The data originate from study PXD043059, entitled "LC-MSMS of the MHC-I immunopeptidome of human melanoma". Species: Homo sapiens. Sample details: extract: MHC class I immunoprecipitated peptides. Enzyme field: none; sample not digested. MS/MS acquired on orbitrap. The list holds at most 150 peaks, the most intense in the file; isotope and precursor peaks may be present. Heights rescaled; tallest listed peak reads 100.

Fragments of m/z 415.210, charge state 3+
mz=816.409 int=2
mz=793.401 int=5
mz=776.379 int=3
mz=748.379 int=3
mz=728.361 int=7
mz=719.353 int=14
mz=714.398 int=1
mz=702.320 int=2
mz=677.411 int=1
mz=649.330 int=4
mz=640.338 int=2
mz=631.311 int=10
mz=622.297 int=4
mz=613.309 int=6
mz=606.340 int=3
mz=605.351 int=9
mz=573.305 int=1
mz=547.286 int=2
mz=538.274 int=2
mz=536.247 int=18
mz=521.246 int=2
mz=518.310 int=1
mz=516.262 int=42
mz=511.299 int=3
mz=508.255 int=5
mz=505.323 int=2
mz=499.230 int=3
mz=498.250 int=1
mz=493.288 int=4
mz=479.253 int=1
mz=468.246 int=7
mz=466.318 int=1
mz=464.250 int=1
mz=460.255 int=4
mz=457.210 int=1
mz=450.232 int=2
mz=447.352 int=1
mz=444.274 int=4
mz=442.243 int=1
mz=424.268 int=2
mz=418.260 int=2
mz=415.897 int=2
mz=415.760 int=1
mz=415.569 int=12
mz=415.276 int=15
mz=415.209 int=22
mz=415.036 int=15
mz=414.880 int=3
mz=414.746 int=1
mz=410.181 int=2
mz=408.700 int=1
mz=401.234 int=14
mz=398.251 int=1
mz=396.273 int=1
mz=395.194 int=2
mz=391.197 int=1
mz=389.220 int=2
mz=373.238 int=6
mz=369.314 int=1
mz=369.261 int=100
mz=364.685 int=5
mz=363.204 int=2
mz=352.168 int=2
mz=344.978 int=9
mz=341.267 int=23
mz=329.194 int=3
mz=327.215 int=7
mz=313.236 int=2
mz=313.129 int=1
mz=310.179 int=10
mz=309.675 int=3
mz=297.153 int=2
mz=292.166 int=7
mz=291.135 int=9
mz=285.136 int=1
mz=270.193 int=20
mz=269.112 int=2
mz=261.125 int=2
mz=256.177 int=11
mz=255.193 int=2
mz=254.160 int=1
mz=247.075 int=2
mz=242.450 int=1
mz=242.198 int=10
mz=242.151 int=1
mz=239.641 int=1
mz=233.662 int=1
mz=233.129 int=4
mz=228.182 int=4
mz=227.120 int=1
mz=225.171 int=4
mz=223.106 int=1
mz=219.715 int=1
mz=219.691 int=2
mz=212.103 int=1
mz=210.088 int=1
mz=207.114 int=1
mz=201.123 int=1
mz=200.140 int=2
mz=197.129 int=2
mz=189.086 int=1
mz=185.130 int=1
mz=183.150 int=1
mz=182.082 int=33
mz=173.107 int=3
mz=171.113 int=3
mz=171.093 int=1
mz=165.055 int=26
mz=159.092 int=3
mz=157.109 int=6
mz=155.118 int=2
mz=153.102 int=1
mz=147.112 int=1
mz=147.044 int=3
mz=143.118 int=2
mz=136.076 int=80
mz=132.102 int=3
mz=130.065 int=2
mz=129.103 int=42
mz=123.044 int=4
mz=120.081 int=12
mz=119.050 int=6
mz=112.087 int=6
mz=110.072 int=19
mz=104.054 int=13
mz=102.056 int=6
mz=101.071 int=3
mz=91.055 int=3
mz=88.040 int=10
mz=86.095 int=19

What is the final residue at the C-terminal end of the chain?
Tyrosine, written Y.

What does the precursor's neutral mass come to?
1242.608 Da. Working: subtract the proton mass 1.00728 from the m/z, then multiply by 3.

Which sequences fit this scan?
RIMDPYKASY 0.99

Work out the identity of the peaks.
y(1) at 182.082, y(2) at 269.112, y(4) at 468.246, y(5) at 631.311, y(6) at 728.361, y(6)^2 at 364.685, b(2) at 270.193, b(3) at 401.234, b(3)^2 at 201.123, b(4) at 516.262, b(5) at 613.309, b(6) at 776.379, y(4)-H2O at 450.232, b(4)-H2O at 498.250, b(4)-NH3 at 499.230, b(8)-H2O^2 at 479.253, a(2) at 242.198, a(3) at 373.238, a(6) at 748.379, p^3 at 415.209, internal YKA at 363.204, internal PYK at 389.220, internal IMDP at 457.210, internal PYKA at 460.255, internal PYKAS at 547.286, imm. L/I at 86.095, imm. D at 88.040, imm. M at 104.054, imm. R-NH3 at 112.087, imm. Y at 136.076